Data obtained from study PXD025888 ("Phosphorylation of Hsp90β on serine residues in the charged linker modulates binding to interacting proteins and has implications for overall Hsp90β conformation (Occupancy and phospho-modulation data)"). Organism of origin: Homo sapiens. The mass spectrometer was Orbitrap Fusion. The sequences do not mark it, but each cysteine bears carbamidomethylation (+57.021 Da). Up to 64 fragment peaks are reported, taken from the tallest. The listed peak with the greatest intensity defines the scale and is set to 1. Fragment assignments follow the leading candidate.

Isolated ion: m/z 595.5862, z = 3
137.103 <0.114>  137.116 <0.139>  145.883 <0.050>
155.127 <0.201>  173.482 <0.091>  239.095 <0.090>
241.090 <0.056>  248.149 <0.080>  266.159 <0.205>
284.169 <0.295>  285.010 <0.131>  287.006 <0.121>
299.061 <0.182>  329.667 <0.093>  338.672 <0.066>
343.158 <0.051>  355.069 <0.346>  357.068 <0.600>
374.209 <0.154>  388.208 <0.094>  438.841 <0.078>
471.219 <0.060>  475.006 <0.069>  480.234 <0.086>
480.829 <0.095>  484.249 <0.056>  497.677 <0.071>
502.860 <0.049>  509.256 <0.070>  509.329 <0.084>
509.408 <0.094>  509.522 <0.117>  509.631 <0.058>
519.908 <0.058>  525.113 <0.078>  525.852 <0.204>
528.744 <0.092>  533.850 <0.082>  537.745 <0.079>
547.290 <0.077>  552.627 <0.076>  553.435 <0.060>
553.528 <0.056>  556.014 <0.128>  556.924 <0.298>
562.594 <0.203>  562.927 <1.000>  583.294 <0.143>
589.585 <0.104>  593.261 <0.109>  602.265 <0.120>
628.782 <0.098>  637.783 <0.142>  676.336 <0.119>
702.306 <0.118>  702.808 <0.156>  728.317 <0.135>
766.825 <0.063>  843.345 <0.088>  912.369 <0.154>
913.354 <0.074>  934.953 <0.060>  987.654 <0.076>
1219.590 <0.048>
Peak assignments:
m/z 562.927: prec-H3PO4+++
m/z 284.169: y2
m/z 266.159: y2-H2O
m/z 155.127: y1
m/z 702.808: b12-H3PO4++ M+1
m/z 912.369: y8-H3PO4
m/z 637.783: b11-H3PO4++
m/z 137.116: y1-H2O
m/z 728.317: y6
m/z 602.265: b10-H3PO4++
m/z 676.336: b5
m/z 702.306: b12-H3PO4++
m/z 589.585: prec-H2O+++
m/z 388.208: b6++
m/z 329.667: b5-H2O++
m/z 843.345: y7
m/z 480.234: b8-H3PO4++
m/z 537.745: b9-H3PO4++
m/z 547.290: b4
m/z 338.672: b5++
m/z 766.825: b13-H3PO4++
m/z 484.249: y4
Likeliest peptide: ER(+10)DK(+8)EVS(ph)DDEAEEK(+8) (prob. 0.99)
Mods: a heavy SILAC label on R2, a heavy SILAC label on K4, phosphorylation on S7 and a heavy SILAC label on K14
Elemental formula: C48[13C]18H108N11[15N]8O35P
Calculated mass: 1783.7360 Da
Error: +0.5 ppm
Protein: Heat shock protein HSP 90-alpha (HSP90AA1, P07900)
Location: 225-238
Taxon: Homo sapiens
Observed mass: 1783.737 Da
Residues whose order the peaks leave open: E1-K4, D9-E10, A11-E12